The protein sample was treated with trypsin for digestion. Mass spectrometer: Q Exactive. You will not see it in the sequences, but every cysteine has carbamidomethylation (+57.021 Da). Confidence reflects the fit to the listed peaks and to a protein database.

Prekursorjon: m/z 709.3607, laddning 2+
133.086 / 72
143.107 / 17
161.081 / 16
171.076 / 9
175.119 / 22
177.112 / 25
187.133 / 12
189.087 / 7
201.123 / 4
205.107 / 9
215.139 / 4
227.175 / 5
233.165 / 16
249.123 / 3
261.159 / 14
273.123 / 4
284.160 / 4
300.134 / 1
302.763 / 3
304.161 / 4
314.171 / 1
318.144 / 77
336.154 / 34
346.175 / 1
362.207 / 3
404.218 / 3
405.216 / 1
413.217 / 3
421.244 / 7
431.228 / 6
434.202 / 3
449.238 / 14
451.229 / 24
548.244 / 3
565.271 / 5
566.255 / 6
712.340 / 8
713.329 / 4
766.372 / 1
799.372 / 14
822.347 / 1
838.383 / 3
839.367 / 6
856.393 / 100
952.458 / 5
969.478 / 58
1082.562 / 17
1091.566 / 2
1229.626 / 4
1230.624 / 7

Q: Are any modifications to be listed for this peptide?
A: No reportable modification.

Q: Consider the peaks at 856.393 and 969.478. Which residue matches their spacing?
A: Peak-to-peak difference 113.085; matches leucine or isoleucine (L/I), residue mass 113.084.

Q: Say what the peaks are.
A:
b2-H2O: 171.076
y1: 175.119
b2: 189.087
internal LL: 227.175
internal FL-CO: 233.165
internal TF: 249.123
internal FL: 261.159
y2: 304.161
b3-H2O: 318.144
b3: 336.154
internal TFL: 362.207
internal LGSF: 405.216
a4: 421.244
b4-H2O: 431.228
y3-NH3: 434.202
b4: 449.238
y3: 451.229
y4-NH3: 548.244
y4: 565.271
y5: 712.340
y6: 799.372
y7-H2O: 838.383
y7-NH3: 839.367
y7: 856.393
y8-NH3: 952.458
y8: 969.478
y9: 1082.562
y10: 1229.626
y10 isotope: 1230.624

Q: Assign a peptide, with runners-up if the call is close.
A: STFLLGSFNFER [secure]

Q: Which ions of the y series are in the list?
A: y1, y2, y3, y4, y5, y6, y7, y8, y9 and y10.